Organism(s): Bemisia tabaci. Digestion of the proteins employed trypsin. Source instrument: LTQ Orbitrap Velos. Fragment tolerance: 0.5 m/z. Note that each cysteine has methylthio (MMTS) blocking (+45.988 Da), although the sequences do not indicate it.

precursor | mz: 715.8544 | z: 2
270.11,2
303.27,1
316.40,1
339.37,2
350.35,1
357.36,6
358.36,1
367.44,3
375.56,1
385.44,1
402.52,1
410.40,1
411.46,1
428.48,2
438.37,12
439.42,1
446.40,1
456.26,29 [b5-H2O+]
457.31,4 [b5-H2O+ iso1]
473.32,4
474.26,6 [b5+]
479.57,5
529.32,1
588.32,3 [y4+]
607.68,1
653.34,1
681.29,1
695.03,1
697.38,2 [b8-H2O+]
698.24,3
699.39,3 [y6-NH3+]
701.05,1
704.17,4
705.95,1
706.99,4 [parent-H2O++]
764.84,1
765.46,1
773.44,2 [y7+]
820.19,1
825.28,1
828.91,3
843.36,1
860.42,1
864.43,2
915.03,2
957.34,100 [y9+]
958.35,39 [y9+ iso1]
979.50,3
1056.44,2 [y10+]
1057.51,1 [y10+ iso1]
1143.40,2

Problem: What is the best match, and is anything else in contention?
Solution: DTASVPSGGAWVQR
Confidence: 0.99